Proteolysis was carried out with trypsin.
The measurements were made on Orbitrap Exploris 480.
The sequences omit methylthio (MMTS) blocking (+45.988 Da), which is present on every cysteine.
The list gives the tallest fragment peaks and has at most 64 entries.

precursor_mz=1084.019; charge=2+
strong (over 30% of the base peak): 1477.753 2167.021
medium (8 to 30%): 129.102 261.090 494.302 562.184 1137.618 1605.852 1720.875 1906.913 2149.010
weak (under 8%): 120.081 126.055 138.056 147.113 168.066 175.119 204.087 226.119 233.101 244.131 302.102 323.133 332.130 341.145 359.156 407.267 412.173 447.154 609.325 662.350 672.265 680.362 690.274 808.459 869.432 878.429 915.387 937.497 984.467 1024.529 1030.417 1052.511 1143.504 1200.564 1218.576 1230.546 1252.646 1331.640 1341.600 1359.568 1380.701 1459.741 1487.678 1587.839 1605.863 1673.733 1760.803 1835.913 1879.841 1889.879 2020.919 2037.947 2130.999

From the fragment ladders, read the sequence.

Precursor m/z 1084.019, charge 2+, neutral mass 2166.023 Da.

y ladder, starting at 19.018 for water plus a proton, read from the C-terminus:
y1 147.113: +128.095 = K
y3 407.267: +260.154 = a gap (could be F + L/I, in either order)
y4 494.302: +87.035 = S
y5 609.325: +115.023 = D
y6 680.362: +71.037 = A
y7 808.459: +128.097 = K
y8 937.497: +129.038 = E
y9 1024.529: +87.032 = S
y10 1137.618: +113.089 = L/I
y11 1252.646: +115.028 = D
y12 1380.701: +128.055 = Q
y13 1477.753: +97.052 = P
y14 1605.852: +128.099 = K
y15 1720.875: +115.023 = D
y16 1835.913: +115.038 = D
Last y ion to whole peptide (MH+): 331.12 = a stretch that the mass alone does not identify

The b series is read from the N-terminus and starts from a proton (1.007):
b2 261.090: +260.083 = a gap (could be E + M, in either order)
b3 332.130: +71.040 = A
b4 447.154: +115.024 = D
b5 562.184: +115.030 = D
b6 690.274: +128.090 = K
b8 915.387: +225.113 = a gap (could be P + Q, in either order)
b9 1030.417: +115.030 = D
b10 1143.504: +113.087 = L/I
b11 1230.546: +87.042 = S
b13 1487.678: +257.132 = a gap (could be A + W, or E + K, or R + T, in either order)
b15 1673.733: +186.055 = a gap (could be A + D, or E + G, in either order)
b(n) 2020.919: +347.186 = a stretch that the mass alone does not identify
From: last b ion; to: whole peptide (MH+ - H2O); difference: 128.10 = K

Reading, N- to C-terminus: [gap 260.083]ADDKPQDLSEKADS[gap 260.154]K (unresolved stretches are given as masses). Any L could be I.

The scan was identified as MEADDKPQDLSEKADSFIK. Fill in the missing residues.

- ME: calculated 260.083, observed 260.083
- FI: calculated 260.152, observed 260.154
Total: 2166.015 Da calculated, 2166.023 Da from the precursor.

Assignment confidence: firm
Peak identities:
- 120.081: imm(F)
- 129.102: y1-H2O
- 147.113: y1
- 226.119: internal PQ
- 244.131: internal DK
- 261.090: b2
- 332.130: b3
- 341.145: internal PQD
- 359.156: internal DDK
- 407.267: y3
- 447.154: b4
- 494.302: y4
- 562.184: b5
- 609.325: y5
- 662.350: y6-H2O
- 672.265: b6-H2O
- 680.362: y6
- 690.274: b6
- 808.459: y7
- 915.387: b8
- 937.497: y8
- 1024.529: y9
- 1030.417: b9
- 1137.618: y10
- 1143.504: b10
- 1230.546: b11
- 1252.646: y11
- 1359.568: b12
- 1380.701: y12
- 1459.741: y13-H2O
- 1477.753: y13
- 1487.678: b13
- 1587.839: y14-H2O
- 1605.852: y14
- 1673.733: b15
- 1720.875: y15
- 1835.913: y16
- 2020.919: b18
- 2167.021: parent